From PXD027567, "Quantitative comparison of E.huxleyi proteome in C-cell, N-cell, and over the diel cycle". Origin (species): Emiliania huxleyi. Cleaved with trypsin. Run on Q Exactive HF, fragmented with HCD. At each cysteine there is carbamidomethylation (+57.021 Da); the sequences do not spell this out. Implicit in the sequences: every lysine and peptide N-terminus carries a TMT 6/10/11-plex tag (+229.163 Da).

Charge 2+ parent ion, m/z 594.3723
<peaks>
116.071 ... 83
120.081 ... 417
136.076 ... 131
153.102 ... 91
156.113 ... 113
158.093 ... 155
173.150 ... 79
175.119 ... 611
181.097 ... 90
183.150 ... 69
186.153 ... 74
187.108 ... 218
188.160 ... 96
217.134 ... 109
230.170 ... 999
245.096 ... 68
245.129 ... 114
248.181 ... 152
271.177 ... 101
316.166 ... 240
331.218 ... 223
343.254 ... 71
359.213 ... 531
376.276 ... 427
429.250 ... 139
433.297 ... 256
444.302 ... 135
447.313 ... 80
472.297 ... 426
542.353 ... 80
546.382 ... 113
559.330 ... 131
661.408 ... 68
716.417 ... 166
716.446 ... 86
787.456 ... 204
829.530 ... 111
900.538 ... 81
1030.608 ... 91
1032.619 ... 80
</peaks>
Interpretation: ELPFALLR - almost certain, 99%
Modifications: only the fixed ones | Formula: C54[13C]4H95N12[15N]O13 | Calculated monoisotopic mass: 1186.7277 Da | Precursor mass error: +2.0 ppm | Neutral mass: 1186.730 Da | Order not fixed by the main ion series: P3-F4
Explained peaks: imm F = 120.081; y(1)-17 = 158.093; y(1) = 175.119; int. PF-28 = 217.134; tag ion = 230.170; int. PF = 245.129; y(2)-17 = 271.177; int. PFA = 316.166; a(1) = 331.218; b(1) = 359.213; int. LPFA = 429.250; a(2) = 444.302; b(2) = 472.297; b(4) = 716.417; y(6) = 716.446; b(5) = 787.456; y(7) = 829.530; b(6) = 900.538